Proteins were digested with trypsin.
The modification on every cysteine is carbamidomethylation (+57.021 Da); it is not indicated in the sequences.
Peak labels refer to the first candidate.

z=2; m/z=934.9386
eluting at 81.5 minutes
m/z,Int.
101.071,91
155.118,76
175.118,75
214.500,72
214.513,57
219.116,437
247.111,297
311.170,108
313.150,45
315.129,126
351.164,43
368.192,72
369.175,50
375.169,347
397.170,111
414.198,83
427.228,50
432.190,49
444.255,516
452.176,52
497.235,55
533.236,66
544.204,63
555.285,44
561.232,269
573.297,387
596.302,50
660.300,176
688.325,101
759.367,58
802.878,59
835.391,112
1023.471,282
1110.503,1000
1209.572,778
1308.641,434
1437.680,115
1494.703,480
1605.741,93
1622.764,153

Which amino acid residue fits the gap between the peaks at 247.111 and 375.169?
Gap 128.058: glutamine (Q), residue mass 128.059.

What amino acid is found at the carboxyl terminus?
R, that is, arginine.

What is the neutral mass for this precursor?
1867.863 Da, which is the difference m/z − 1.00728 multiplied by 2.

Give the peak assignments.
  175.118 y1
  444.255 y4
  573.297 y5
  688.325 y6
  835.391 y7
  1023.471 y9
  1110.503 y10
  1209.572 y11
  1308.641 y12
  1437.680 y13
  1494.703 y14
  1622.764 y15
  247.111 b2
  375.169 b3
  432.190 b4
  561.232 b5
  660.300 b6
  759.367 b7
  427.228 y4-NH3
  555.285 y5-H2O
  1605.741 y15-NH3
  802.878 y15-H2O++
  311.170 b3-CH4SO
  368.192 b4-CH4SO
  497.235 b5-CH4SO
  544.204 b5-NH3
  596.302 b6-CH4SO
  219.116 a2
  533.236 a5
  315.129 QGE internal
  414.198 VQGE internal
  101.071 immonium Q

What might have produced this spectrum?
M(+15.99)VQGEVVSSTFDEPATR
Match probability: 0.99

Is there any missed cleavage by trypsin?
Missed cleavages: none.

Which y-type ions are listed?
y1, y4, y5, y6, y7, y9, y10, y11, y12, y13, y14 and y15.

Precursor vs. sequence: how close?
We calculate m/z 934.9384, so the error is +0.2 ppm.